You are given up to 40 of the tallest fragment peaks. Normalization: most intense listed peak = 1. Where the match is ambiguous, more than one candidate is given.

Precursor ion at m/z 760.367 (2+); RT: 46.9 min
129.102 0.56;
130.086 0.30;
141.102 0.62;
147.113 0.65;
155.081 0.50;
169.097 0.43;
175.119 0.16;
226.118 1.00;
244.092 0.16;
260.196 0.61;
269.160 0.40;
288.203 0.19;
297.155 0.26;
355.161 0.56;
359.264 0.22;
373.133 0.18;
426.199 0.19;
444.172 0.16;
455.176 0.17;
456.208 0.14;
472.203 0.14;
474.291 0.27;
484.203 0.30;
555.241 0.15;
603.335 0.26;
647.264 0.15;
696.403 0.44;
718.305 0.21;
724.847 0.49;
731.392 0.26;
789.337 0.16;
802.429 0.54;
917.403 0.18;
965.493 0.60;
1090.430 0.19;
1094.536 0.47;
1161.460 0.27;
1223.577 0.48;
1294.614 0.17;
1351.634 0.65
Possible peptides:
* APGAEEYAQQ[Deamidated]DVLK | 95%
PTMs: deamidation on Q10
Chemical formula: C66H102N16O25
Calculated mass: 1518.7202 Da
Intensity explained: 90%
Cleavages seen: 13 of 13
Protein: 2',3'-cyclic-nucleotide 3'-phosphodiesterase (CNP, P09543)
Observed mass: 1518.719 Da
Order not fixed by the main ion series: none
Explained peaks:
y(1)	147.113
y(2)	260.196
y(3)	359.264
y(4)	474.291
y(5)	603.335
y(6)	731.392
y(7)	802.429
y(8)	965.493
y(9)	1094.536
y(10)	1223.577
y(11)	1294.614
y(12)	1351.634
y(13)++	724.847
b(2)	169.097
b(3)	226.118
b(4)	297.155
b(5)	426.199
b(6)	555.241
b(7)	718.305
b(8)	789.337
b(9)	917.403
b(11)	1161.460
y(1)-H2O	129.102
y(1)-NH3	130.086
a(2)	141.102
a(4)	269.160
PG internal	155.081
PGAE internal	355.161
QQ[Deamidated]D internal	373.133
AQQ[Deamidated]D internal	444.172
QQ[Deamidated]DV internal	472.203
PGAEE internal	484.203
PGAEEY internal	647.264

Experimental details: In terms of species, the sample is from Homo sapiens. Experimental condition: clinical group: histologically normal; time: adult; material: frontal cortex; extract: basic reversed-phase peptide fractionation; method: basic reversed-phase fractionation, LTQ Orbitrap Elite; fraction: 05. Digest: trypsin. MS/MS fragmentation: HCD.